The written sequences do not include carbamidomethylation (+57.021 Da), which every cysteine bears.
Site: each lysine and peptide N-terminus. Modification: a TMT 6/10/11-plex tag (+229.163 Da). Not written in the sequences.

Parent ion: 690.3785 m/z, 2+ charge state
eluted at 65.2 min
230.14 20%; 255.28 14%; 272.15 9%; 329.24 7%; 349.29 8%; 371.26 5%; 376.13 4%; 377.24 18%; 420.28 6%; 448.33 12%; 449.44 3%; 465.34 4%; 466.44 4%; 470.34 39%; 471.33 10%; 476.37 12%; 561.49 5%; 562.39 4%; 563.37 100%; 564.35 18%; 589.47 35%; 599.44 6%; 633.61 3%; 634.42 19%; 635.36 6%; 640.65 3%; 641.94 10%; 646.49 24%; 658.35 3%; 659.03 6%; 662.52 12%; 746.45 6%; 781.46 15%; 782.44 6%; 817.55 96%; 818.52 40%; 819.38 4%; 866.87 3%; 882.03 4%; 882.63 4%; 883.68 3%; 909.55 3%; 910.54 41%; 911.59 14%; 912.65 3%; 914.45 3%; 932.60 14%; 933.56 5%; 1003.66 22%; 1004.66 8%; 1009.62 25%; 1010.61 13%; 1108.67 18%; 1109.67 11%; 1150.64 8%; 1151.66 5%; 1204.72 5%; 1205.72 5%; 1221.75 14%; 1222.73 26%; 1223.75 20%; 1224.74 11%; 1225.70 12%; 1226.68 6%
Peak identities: y2 (272.15), y3 (371.26), y4 (470.34), y5 (599.44), y6 (746.45), y7 (817.55), y8 (932.60), y9 (1003.66), b1 (377.24), b2 (448.33), b3 (563.37), b4 (634.42), b5 (781.46), b6 (910.54), b7 (1009.62), b8 (1108.67), b9 (1205.72), y2-17 (255.28), a1 (349.29), a2 (420.28), a6 (882.63), b2 M+1 (449.44), y4 M+1 (471.33), b3 M+1 (564.35), b4 M+1 (635.36), b5 M+1 (782.44), y7 M+1 (818.52), b6 M+1 (911.59), y8 M+1 (933.56), y9 M+1 (1004.66), b7 M+1 (1010.61), b8 M+1 (1109.67)
Call: FADAFEVVPR [very strong]
Modified residues: only the fixed ones | Monoisotopic mass: 1378.7448 Da | Share of listed intensity explained: 68% | Bonds covered: 9 of 9 | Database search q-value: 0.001 | Protein: CCT-theta (PECAL_6P10660, A0A8J2T2J6) | Position in protein: 446-455 | Taxon: Pelagomonas calceolata | Order not fixed by the main ion series: none

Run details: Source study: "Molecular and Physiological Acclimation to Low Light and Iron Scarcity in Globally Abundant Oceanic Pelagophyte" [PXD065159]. Species of origin: Pelagomonas calceolata. Experimental condition: strain: CCMP1756; material: cells; medium: Aquil synthetic seawater; mixed conditions: iron replete, deplete and resupply at high and low light, day and night, plus pooled reference; fraction: 10. Peptides were produced with trypsin as the protease. MS2 spectra: CID, acquired on LTQ Orbitrap Velos. Fragment masses are of low resolution, good to about 0.5 m/z.